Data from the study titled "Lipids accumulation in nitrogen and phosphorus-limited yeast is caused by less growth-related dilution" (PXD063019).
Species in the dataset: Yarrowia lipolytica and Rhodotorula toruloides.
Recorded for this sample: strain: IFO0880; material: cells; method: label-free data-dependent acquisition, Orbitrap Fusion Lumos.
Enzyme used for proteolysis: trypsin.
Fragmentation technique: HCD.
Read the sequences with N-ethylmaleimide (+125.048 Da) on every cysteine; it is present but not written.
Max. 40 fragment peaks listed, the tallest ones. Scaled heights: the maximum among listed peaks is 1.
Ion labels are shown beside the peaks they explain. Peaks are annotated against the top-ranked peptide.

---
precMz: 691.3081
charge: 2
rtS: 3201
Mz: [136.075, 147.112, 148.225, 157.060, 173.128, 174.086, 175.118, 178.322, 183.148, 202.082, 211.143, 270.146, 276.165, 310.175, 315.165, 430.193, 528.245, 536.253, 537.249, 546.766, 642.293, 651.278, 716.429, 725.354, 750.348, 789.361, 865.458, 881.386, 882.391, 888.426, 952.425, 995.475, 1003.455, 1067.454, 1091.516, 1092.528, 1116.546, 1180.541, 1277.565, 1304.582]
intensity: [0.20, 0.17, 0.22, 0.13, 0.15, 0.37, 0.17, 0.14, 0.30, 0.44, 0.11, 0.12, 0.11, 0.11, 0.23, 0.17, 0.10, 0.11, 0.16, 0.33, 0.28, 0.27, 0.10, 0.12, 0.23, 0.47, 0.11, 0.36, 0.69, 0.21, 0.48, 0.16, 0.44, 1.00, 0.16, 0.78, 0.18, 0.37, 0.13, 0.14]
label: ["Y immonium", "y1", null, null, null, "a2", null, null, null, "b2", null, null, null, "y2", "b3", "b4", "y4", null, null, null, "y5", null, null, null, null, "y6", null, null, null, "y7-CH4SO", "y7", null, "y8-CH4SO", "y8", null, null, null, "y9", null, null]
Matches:
1. NSLDYFNM(+15.99)AYK (99%)
Mods: oxidation on M8
Theoretical neutral mass: 1380.6020 Da
Error: -0.3 ppm
Share of listed intensity explained: 48%
Bond coverage: 8 of 10
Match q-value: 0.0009
Observed mass: 1380.602 Da
Stretches of unproven order: N1-S2, M8-A9